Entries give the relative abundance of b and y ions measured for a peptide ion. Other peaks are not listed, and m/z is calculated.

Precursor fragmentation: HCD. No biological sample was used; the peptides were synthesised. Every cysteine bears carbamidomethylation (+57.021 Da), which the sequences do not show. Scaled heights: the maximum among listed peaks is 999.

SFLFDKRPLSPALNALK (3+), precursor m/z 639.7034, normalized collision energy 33
147.11 612 y1
235.11 999 b2
260.20 203 y2
331.23 90 y3
348.19 188 b3
445.28 85 y4
590.36 92 y11^2+
629.40 62 y6
654.41 847 y12^2+
680.37 140 b12^2+
711.92 400 y13^2+
726.45 104 y7
736.92 195 b13^2+
785.46 950 y14^2+
793.94 289 b14^2+
813.48 70 y8
829.46 204 b15^2+
842.00 784 y15^2+
894.48 61 b7
1023.62 109 y10

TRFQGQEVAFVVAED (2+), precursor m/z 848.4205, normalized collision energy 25
134.04 18 y1
258.16 23 b2
263.09 216 y2
334.12 240 y3
433.19 235 y4
473.74 70 b8^2+
509.26 359 b9^2+
532.26 111 y5
533.28 68 b4
582.79 896 b10^2+
632.33 999 b11^2+
679.33 36 y6
681.86 340 b12^2+
717.38 134 b13^2+
718.36 52 b6
750.37 21 y7
781.90 45 b14^2+
847.41 77 b7
946.47 198 b8
1017.51 391 b9
1164.58 424 b10
1263.65 493 b11
1362.72 271 b12
1433.75 81 b13

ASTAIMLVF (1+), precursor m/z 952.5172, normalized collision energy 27
331.16 591 b4
444.25 628 b5
575.29 999 b6
688.37 873 b7
787.44 305 b8

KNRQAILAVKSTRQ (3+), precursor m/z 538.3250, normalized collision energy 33
147.08 450 y1
299.67 64 b5^2+
310.18 283 y5^2+
356.22 474 b6^2+
359.71 219 y6^2+
395.23 216 y7^2+
404.23 101 y3
412.76 363 b7^2+
448.28 597 b8^2+
451.77 192 y8^2+
491.26 901 y4
497.81 278 b9^2+
527.30 57 b4
561.86 135 b10^2+
598.34 74 b5
605.37 36 b11^2+
619.35 999 y5
711.43 210 b6
718.42 418 y6
742.94 53 y13^2+
789.46 441 y7
824.51 173 b7
895.55 264 b8
902.54 166 y8
994.62 175 b9

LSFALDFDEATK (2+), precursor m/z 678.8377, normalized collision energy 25
147.11 192 y1
201.12 637 b2
248.16 96 y2
319.20 88 y3
348.19 248 b3
419.23 518 b4
448.24 85 y4
469.73 62 y8^2+
532.31 130 b5
563.27 159 y5
578.78 423 y10^2+
622.30 67 y11^2+
647.34 142 b6
710.34 341 y6
825.36 999 y7
938.45 984 y8
1009.48 590 y9
1156.55 335 y10
1243.58 214 y11

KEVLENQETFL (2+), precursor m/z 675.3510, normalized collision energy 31
132.10 264 y1
258.14 127 b2
279.17 999 y2
357.21 175 b3
470.30 343 b4
599.34 417 b5
713.38 150 b6
841.44 360 b7
970.48 516 b8
1071.53 599 b9
1218.60 188 b10